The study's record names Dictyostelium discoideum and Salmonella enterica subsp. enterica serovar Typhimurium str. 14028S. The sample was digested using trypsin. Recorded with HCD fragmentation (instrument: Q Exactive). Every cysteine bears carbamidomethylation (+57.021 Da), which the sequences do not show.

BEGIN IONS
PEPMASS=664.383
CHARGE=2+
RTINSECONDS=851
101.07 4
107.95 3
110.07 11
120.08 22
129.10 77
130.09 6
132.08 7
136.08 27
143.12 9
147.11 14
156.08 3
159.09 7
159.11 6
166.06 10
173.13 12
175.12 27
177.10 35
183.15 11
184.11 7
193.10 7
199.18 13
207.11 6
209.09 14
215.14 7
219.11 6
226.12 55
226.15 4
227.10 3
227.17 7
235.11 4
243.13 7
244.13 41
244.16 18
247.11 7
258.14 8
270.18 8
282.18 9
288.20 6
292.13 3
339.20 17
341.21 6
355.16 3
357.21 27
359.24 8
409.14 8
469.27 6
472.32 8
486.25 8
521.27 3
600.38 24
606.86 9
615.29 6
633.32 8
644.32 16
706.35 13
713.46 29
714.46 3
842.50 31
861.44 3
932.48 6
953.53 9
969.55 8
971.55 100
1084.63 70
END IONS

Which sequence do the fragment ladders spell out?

Precursor m/z 664.383 at 2+ works out to 1326.751 Da neutral mass.

Starting from water plus a proton (19.018), the y series reads from the C-terminus:
y1 175.12: +156.10 = R
y2 288.20: +113.08 = L/I
y3 359.24: +71.04 = A
y4 472.32: +113.08 = L/I
y5 600.38: +128.06 = Q
y6 713.46: +113.08 = L/I
y7 842.50: +129.04 = E
y8 971.55: +129.05 = E
y9 1084.63: +113.08 = L/I
The gap from the last y ion to the whole peptide (MH+) is 243.13, which corresponds to a gap, perhaps D + K, or R + S

For the b series, read from the N-terminus and start from a proton (1.007):
b2 244.13: +243.12 = a gap, perhaps D + K, or R + S
b3 357.21: +113.08 = L/I
b4 486.25: +129.04 = E
b5 615.29: +129.04 = E

Together the steps give [243.12]LEELQLALR, with each open stretch written as its mass. Any L could be I.

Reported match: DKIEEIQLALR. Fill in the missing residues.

243.12 Da is DK, whose residues add up to 243.122.
Whole peptide: calculated 1326.751 Da, measured 1326.751.

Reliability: very high
Explained peaks:
  101.07 immonium Q
  175.12 y1+
  215.14 int. IE-CO
  226.12 b2-H2O+
  227.10 b2-NH3+
  243.13 int. IE
  244.13 b2+
  288.20 y2+
  339.20 b3-H2O+
  357.21 b3+
  359.24 y3+
  472.32 y4+
  486.25 b4+
  600.38 y5+
  606.86 y10++
  615.29 b5+
  713.46 y6+
  842.50 y7+
  953.53 y8-H2O+
  971.55 y8+
  1084.63 y9+